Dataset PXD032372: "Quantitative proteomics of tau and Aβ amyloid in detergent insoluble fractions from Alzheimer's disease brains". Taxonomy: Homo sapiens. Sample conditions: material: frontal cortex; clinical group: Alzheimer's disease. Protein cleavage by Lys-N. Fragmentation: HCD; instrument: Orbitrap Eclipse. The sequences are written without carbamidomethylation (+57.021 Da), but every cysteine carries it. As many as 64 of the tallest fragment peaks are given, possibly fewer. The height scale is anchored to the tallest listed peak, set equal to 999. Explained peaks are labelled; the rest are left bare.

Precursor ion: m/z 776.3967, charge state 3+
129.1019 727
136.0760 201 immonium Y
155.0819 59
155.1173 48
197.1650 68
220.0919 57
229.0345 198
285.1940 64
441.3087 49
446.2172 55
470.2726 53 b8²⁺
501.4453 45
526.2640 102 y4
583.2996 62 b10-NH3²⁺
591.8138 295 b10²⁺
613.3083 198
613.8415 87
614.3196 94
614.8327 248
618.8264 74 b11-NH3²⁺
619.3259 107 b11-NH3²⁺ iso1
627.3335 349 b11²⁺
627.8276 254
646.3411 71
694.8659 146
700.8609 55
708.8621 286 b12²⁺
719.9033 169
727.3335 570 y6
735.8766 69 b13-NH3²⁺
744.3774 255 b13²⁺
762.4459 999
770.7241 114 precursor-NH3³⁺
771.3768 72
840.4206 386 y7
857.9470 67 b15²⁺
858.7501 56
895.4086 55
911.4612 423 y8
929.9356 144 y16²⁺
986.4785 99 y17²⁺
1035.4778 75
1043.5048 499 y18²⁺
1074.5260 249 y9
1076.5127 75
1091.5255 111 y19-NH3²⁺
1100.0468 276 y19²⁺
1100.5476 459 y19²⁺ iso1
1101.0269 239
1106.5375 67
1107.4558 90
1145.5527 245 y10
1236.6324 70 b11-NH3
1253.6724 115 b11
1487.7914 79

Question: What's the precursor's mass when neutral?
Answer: Subtract 1.00728 from the m/z and multiply the result by 3: 2326.168 Da.

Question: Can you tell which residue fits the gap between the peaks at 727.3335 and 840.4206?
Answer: The gap equals 113.0871 and corresponds to leucine or isoleucine (L/I), which has a residue mass of 113.0841.

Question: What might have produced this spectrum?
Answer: KLNIARNEQDAYAINSYTRS
Estimated confidence: near certain

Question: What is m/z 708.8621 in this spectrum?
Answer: The identity of the m/z 708.8621 peak is b12²⁺: the first 12 residues (KLNIARNEQDAY), charge 2+.